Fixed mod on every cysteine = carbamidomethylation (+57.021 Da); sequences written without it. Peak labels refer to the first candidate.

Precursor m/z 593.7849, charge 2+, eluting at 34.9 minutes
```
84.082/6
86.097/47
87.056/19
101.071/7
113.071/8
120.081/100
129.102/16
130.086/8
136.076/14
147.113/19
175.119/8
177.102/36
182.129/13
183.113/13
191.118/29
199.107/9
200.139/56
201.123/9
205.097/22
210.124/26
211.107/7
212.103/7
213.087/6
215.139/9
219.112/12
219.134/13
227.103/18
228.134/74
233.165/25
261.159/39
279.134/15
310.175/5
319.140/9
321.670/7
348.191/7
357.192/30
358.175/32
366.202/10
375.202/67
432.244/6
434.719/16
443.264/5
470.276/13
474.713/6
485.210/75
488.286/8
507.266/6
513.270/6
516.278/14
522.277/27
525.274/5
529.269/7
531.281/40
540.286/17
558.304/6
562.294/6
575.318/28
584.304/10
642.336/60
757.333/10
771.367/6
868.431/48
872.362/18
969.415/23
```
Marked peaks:
mz,ion
175.119,y1 +R
642.336,y5
321.670,y5^2
868.431,y7 +PE
434.719,y7^2
205.097,b2 +GF
319.140,b3 +N
177.102,a2
87.056,immonium N
120.081,immonium F
Likeliest peptide: GFNPEPSPWR
Match probability: 98%
Alternatives: none close
Modified residues: none; Formula: C55H75N15O15; Precursor error: -1.2 ppm; Intensity explained: 25%; Cleavages seen: 4 of 9; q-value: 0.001; Precursor neutral mass: 1185.555 Da

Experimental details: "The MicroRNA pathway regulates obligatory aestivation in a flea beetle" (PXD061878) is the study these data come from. This sample is of Psylliodes chrysocephalus origin. Sample details: material: whole body, adult females (pool of 4). Digested with trypsin. Mass spectrometer Q Exactive, fragmentation HCD.